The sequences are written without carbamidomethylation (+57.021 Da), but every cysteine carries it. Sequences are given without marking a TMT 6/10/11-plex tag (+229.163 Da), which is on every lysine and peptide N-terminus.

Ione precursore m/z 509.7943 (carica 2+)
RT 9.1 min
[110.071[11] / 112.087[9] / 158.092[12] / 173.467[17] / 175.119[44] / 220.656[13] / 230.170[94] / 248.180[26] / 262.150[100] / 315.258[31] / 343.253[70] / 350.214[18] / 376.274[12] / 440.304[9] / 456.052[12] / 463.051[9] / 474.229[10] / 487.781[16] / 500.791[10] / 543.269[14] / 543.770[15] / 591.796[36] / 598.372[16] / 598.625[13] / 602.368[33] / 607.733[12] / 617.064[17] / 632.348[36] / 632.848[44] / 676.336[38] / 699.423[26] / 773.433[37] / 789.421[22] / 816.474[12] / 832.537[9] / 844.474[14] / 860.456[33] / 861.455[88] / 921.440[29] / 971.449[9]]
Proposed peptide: LGTTGGGAR 75%; LGPM[+15.9949]LSR 20%
The fragments do not clearly separate these candidates.
Precursor neutral mass: 1017.574 Da
Marked peaks, assuming the first: 230.170 whole tag | 343.253 b_1+ | 175.119 y_1+ | 676.336 y_8+ | 773.433 b_7+ | 602.368 b_4+ | 315.258 a_1+ | 844.474 b_8+ | 158.092 y_1-NH3+ | 816.474 a_8+ | 500.791 prec-H2O++ | 112.087 R-NH3 immonium

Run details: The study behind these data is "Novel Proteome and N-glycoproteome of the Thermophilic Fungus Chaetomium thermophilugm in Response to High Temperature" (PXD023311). Taxonomy: Thermochaetoides thermophila. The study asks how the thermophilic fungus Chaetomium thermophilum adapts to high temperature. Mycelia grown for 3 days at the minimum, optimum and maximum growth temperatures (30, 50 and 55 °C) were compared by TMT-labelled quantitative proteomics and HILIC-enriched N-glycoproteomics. Conditions of this sample: strain: CGMCC 3.17990; material: mycelium; medium: CCM medium; time: 3 days growth; temperature: 30, 50 and 55 °C mixed in one TMT set; fraction: 18. The proteins were cleaved with trypsin. Run on Q Exactive Plus, fragmented with HCD.